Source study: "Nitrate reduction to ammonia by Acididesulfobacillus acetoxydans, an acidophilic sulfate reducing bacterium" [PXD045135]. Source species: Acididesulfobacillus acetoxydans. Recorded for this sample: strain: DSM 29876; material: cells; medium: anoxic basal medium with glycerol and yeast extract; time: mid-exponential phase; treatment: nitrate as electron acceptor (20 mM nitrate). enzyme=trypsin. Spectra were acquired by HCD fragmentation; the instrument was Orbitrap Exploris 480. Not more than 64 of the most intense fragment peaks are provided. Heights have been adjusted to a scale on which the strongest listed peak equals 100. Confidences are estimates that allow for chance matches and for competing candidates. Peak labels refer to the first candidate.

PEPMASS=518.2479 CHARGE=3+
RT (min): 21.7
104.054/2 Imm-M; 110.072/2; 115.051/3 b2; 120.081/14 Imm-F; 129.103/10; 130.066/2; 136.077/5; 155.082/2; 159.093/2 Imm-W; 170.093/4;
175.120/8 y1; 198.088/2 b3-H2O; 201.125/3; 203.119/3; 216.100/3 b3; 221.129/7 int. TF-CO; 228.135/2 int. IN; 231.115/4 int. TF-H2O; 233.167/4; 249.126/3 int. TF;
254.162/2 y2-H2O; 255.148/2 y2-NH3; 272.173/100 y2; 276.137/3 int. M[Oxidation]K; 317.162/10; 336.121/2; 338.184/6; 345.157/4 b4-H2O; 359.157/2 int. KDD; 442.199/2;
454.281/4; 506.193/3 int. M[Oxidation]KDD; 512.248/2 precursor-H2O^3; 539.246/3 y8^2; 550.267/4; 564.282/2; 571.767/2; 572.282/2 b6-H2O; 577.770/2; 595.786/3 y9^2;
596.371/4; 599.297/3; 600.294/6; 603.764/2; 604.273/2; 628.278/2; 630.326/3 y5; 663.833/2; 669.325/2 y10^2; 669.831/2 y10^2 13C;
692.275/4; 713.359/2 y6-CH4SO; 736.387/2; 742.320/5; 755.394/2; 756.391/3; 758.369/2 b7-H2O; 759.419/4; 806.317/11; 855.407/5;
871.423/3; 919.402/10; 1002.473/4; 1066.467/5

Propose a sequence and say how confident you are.
GGTFINWM[Oxidation]KDDPR
P(correct): 99%

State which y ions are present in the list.
y1, y2, y5, y8, y9 and y10.

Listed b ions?
b2 and b3.